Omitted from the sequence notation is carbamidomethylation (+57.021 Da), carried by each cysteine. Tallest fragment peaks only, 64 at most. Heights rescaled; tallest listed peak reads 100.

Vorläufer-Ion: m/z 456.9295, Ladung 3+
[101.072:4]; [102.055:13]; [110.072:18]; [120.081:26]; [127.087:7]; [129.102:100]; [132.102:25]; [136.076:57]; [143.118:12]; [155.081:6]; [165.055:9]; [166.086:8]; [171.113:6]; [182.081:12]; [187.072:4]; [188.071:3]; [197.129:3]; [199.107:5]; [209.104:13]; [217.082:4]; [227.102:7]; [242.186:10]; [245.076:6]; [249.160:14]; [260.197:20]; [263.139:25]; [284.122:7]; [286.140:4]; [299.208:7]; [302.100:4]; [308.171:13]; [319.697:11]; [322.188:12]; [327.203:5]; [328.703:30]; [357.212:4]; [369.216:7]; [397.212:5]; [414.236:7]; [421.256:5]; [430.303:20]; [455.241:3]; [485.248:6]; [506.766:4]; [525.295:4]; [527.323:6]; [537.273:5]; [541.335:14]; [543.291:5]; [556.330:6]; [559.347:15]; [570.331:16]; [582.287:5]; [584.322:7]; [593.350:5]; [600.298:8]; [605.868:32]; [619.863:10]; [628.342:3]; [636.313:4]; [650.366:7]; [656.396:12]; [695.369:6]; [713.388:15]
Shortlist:
1) IKGIDEGPEGLKL	confident, 99%
Elemental formula: C61H105N15O20
Backbone bonds with an ion: 10 of 12
From protein: Glycerol-3-phosphate dehydrogenase 1-like protein (GPD1L, Q8N335)
Taxon: Homo sapiens
Neutral mass: 1367.767 Da
Residues whose order the peaks leave open: I4-D5, G10-L11
Fragment ions: 132.102 [y1] | 260.197 [y2] | 430.303 [y4] | 559.347 [y5] | 656.396 [y6] | 328.703 [y6++] | 357.212 [y7++] | 628.342 [y12++] | 242.186 [b2] | 299.208 [b3] | 527.323 [b5] | 713.388 [b7] | 541.335 [y5-H2O] | 319.697 [y6-H2O++] | 695.369 [b7-H2O] | 397.212 [b8-NH3++] | 284.122 [internal EGP] | 286.140 [internal GID] | 302.100 [internal DEG] | 414.236 [internal KGID] | 102.055 [imm. E]

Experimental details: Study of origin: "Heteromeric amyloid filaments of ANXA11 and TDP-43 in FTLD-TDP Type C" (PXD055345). Sampled organism(s): Homo sapiens. Recorded for this sample: material: prefrontal cortex, sarkosyl-insoluble filament extract; clinical group: FTLD-TDP type C; extract: sarkosyl-insoluble, chymotrypsin digest; fraction: 3. Proteins were subjected to digestion with chymotrypsin. Which instrument and fragmentation? Q Exactive Plus and HCD.